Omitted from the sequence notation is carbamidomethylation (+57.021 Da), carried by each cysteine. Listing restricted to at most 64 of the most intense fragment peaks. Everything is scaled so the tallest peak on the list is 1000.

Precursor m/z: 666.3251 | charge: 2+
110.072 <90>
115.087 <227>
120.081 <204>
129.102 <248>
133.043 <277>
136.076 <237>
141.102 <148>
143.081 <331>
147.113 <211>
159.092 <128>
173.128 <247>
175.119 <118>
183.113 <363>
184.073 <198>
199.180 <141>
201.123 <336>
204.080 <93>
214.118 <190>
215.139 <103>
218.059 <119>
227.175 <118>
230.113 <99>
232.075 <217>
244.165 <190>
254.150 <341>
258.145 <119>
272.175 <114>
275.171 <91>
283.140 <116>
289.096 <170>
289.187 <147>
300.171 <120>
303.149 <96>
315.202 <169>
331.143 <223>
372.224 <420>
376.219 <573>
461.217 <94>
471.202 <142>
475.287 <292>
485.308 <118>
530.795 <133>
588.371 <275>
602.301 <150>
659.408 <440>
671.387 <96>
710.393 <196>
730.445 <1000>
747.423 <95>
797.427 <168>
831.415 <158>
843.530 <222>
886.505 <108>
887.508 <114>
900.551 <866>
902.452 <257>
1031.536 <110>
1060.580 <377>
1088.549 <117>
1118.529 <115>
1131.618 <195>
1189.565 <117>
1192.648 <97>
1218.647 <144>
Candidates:
* (+43.01)-VASEACWLGPAK | highly likely, 85%
Molecular formula: C58H90N16O18S; Monoisotopic mass: 1330.6340 Da; Precursor error: +1.3 ppm; Matched intensity: 26%; From protein: Glutamate dehydrogenase (gdhA, C6EVR5); Taxon: Phaffia rhodozyma; Precursor neutral mass: 1330.636 Da
Interpreted peaks: 372.224 y4 | 201.123 y2-NH3 | 143.081 b1 | 133.043 C(cam) immonium | 902.452 y8 | 129.102 y1-H2O | 115.087 a1 | 147.113 y1 | 214.118 b2 | 315.202 y3 | 831.415 y7 | 159.092 W immonium | 485.308 y5 | 1189.565 y11 | 283.140 b3-H2O | 1118.529 y10 | 671.387 y6

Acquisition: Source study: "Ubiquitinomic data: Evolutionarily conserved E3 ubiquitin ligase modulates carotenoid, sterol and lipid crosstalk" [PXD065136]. Species: Phaffia rhodozyma. The sample: strain: CBS 6938; genotype: wild type; material: cells; time: 12 h culture; extract: K-ε-GG ubiquitin remnant peptide enrichment. Digestion: trypsin. Run on Q Exactive HF-X, fragmented with HCD.